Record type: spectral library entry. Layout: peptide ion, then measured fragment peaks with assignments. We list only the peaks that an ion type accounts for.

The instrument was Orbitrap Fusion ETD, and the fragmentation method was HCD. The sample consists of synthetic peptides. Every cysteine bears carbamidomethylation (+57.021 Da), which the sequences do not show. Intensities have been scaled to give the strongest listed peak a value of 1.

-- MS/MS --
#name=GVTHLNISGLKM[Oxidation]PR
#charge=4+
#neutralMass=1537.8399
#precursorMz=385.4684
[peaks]
m/z 110.071 intensité 0.122 = H immonium
m/z 129.102 intensité 1.000 = a2+
m/z 157.097 intensité 0.073 = b2+
m/z 175.119 intensité 0.097 = y1+
m/z 200.139 intensité 0.062 = int. LN-CO
m/z 228.134 intensité 0.134 = int. LN
m/z 239.114 intensité 0.240 = int. TH
m/z 272.172 intensité 0.098 = y2+
m/z 352.196 intensité 0.066 = int. THL
m/z 355.208 intensité 0.099 = y3-CH4SO+
m/z 370.724 intensité 0.090 = y7-CH4SO++
m/z 402.723 intensité 0.142 = y7++
m/z 419.206 intensité 0.081 = y3+
m/z 427.909 intensité 0.117 = y11+++
m/z 428.241 intensité 0.119 = y11+++ iso1
m/z 461.591 intensité 0.084 = y12+++
m/z 461.925 intensité 0.088 = y12+++ iso1
m/z 466.238 intensité 0.077 = int. THLN
m/z 483.304 intensité 0.114 = y4-CH4SO+
m/z 540.828 intensité 0.119 = y10-CH4SO++
m/z 547.300 intensité 0.119 = y4+
m/z 572.829 intensité 0.140 = y10++
m/z 622.331 intensité 0.061 = b6+
m/z 653.409 intensité 0.086 = y6-CH4SO+
m/z 717.406 intensité 0.073 = y6+
m/z 740.440 intensité 0.090 = y7-CH4SO+
m/z 804.440 intensité 0.070 = y7+
Probability correct: 0.99